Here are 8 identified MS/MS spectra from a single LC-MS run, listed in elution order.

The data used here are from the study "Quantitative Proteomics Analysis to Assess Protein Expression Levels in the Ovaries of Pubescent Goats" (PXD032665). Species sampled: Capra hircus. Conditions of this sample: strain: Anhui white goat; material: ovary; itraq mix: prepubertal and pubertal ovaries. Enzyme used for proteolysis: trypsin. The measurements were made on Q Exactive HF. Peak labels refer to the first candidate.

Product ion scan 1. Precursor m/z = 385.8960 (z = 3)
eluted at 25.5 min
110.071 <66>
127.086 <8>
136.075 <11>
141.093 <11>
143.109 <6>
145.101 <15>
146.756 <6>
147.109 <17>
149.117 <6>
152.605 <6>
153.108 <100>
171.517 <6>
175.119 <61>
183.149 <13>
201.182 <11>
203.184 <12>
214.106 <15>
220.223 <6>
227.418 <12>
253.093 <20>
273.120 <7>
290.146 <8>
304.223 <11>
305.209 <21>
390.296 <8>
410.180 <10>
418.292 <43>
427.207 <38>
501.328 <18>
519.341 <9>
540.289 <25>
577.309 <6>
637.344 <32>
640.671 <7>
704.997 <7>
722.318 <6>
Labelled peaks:
175.119,y1 +R
290.146,y2 +D
427.207,y3 +H
214.106,y3++
540.289,y4 +I
637.344,y5 +P
418.292,b1 +[iTRAQ8plex]-L
519.341,b2 +T
273.120,y2-NH3
410.180,y3-NH3
501.328,b2-H2O
390.296,a1
253.093,HD internal
110.071,immonium H
Sequences that fit:
  [iTRAQ8plex]-LTPIHDR: confident, 99%

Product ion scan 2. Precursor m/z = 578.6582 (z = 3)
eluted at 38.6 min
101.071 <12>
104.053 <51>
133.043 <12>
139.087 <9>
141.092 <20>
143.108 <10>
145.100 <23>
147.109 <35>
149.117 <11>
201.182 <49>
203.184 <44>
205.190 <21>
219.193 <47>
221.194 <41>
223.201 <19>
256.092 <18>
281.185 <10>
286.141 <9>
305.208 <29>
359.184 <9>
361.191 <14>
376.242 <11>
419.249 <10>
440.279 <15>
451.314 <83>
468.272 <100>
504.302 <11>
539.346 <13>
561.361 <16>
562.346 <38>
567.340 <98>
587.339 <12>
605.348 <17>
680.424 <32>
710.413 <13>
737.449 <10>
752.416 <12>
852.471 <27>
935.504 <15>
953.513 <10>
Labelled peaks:
451.314,y1 +K[iTRAQ8plex]
710.413,y3 +MQ
468.272,b1 +[iTRAQ8plex]-Y
567.340,b2 +V
680.424,b3 +L
737.449,b4 +G
852.471,b5 +D
953.513,b6 +T
561.361,y2-H2O
562.346,y2-NH3
935.504,b6-H2O
440.279,a1
539.346,a2
101.071,immonium Q
104.053,immonium M
305.208,tag ion
Sequences that fit:
  [iTRAQ8plex]-YVLGDTAMQK[iTRAQ8plex]: confident, 99%

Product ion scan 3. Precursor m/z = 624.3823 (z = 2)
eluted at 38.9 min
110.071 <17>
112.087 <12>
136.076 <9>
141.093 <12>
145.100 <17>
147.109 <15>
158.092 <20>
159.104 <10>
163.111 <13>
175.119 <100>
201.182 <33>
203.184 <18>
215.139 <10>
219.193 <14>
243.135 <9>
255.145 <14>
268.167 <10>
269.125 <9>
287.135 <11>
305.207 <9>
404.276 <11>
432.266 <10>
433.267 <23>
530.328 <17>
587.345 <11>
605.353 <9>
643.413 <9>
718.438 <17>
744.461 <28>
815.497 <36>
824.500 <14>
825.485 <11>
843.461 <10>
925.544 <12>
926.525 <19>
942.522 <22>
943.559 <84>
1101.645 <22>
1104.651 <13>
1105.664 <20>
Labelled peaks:
175.119,y1 +R
530.328,y4 +LLE
643.413,y5 +L
744.461,y6 +T
815.497,y7 +A
433.267,b1 +[iTRAQ8plex]-Q
605.353,b3 +AT
718.438,b4 +L
158.092,y1-NH3
287.135,y2-NH3
587.345,b3-H2O
112.087,immonium R-NH3
Sequences that fit:
  [iTRAQ8plex]-QATLLLER: confident, 99%

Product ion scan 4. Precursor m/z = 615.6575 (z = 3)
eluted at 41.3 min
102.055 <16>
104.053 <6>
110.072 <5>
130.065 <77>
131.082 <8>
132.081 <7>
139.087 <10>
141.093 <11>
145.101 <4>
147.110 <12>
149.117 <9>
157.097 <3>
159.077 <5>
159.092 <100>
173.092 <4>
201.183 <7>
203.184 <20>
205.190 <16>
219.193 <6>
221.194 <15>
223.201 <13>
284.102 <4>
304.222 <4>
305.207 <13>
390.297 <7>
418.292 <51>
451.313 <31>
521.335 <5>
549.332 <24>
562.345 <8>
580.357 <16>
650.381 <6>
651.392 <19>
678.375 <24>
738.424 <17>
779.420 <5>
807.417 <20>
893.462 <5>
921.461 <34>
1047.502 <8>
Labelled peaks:
451.313,y1 +K[iTRAQ8plex]
580.357,y2 +E
651.392,y3 +A
738.424,y4 +S
418.292,b1 +[iTRAQ8plex]-L
549.332,b2 +M
678.375,b3 +E
807.417,b4 +E
921.461,b5 +N
562.345,y2-H2O
390.297,a1
521.335,a2
650.381,a3
779.420,a4
893.462,a5
102.055,immonium E
104.053,immonium M
159.092,immonium W
Sequences that fit:
  [iTRAQ8plex]-LMEENWSAEK[iTRAQ8plex]: confident, 99%

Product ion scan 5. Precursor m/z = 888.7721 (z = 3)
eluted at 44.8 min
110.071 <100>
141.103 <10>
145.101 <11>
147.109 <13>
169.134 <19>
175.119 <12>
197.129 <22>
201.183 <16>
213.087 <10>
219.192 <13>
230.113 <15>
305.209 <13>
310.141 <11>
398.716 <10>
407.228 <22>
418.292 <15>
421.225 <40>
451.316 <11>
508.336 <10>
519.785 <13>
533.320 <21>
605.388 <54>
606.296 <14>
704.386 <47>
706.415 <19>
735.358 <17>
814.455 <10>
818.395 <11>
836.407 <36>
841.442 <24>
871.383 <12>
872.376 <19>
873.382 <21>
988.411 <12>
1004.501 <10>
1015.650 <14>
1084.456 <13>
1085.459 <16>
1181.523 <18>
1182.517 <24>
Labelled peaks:
175.119,y1 +R
871.383,y6
418.292,b1 +[iTRAQ8plex]-L
533.320,b2 +D
704.386,b4 +GN
841.442,b5 +H
421.225,b5++
519.785,b7-NH3++
310.141,PPD internal
110.071,immonium H
305.209,tag ion
Sequences that fit:
  [iTRAQ8plex]-LDGNHITQTSLPPDMYEC[Carbamidomethyl]LR: fairly confident, 90%

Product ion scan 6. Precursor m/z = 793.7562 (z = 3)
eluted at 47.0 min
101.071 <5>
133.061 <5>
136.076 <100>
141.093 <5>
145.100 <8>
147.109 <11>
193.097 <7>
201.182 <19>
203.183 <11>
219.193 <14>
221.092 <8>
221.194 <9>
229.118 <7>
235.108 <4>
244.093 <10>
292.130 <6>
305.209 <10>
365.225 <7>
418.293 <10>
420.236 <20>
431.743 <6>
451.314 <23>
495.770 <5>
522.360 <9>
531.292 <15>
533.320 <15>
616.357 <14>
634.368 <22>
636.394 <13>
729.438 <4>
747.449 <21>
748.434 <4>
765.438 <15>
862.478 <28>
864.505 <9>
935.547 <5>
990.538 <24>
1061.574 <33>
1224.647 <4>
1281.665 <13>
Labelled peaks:
451.314,y1 +K[iTRAQ8plex]
522.360,y2 +A
636.394,y3 +N
765.438,y4 +E
864.505,y5 +V
935.547,y6 +A
420.236,b1 +[iTRAQ8plex]-D
533.320,b2 +L
634.368,b3 +T
747.449,b4 +L
862.478,b5 +D
990.538,b6 +Q
1061.574,b7 +A
1224.647,b8 +Y
1281.665,b9 +G
616.357,b3-H2O
729.438,b4-H2O
193.097,YG-CO internal
221.092,YG internal
229.118,LD internal
235.108,AY internal
244.093,DQ internal
292.130,AYG internal
101.071,immonium Q
136.076,immonium Y
305.209,tag ion
Sequences that fit:
  [iTRAQ8plex]-DLTLDQAYGYAVENAK[iTRAQ8plex]: confident, 99%

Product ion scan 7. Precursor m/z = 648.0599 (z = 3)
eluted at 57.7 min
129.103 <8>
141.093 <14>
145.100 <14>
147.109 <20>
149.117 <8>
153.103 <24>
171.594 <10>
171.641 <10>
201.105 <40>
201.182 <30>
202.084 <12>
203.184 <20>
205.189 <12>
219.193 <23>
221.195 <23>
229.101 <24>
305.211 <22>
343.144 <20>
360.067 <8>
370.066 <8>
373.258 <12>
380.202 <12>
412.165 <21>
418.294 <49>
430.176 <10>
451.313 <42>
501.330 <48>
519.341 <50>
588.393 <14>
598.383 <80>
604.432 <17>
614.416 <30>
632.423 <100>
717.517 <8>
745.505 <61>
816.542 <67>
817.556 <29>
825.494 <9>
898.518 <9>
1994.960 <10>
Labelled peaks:
451.313,y1 +K[iTRAQ8plex]
598.383,y2 +F
898.518,y5 +NSV
418.294,b1 +[iTRAQ8plex]-L
519.341,b2 +T
632.423,b3 +L
745.505,b4 +L
816.542,b5 +A
501.330,b2-H2O
614.416,b3-H2O
604.432,a3
305.211,tag ion
Sequences that fit:
  [iTRAQ8plex]-LTLLAPMNSVFK[iTRAQ8plex]: confident, 99%

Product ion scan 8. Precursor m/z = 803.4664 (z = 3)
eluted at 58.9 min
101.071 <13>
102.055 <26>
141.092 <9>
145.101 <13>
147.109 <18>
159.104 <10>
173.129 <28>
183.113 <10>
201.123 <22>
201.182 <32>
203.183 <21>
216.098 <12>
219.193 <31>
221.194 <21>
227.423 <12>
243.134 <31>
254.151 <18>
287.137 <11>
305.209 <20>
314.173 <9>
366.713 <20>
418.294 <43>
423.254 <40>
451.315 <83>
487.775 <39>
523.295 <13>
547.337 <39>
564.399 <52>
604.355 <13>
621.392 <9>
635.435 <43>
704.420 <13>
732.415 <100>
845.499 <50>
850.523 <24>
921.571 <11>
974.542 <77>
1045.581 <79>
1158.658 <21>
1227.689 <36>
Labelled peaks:
451.315,y1 +K[iTRAQ8plex]
564.399,y2 +L
635.435,y3 +A
850.523,y5 +SQ
418.294,b1 +[iTRAQ8plex]-L
547.337,b2 +E
604.355,b3 +G
732.415,b4 +Q
845.499,b5 +L
974.542,b6 +E
1045.581,b7 +A
1158.658,b8 +L
1227.689,b9-H2O
704.420,a4
173.129,LS-CO internal
183.113,LS-H2O internal
201.123,LS internal
216.098,SQ internal
243.134,LE internal
101.071,immonium Q
102.055,immonium E
305.209,tag ion
Sequences that fit:
  [iTRAQ8plex]-LEGQLEALSLEASQALK[iTRAQ8plex]: confident, 99%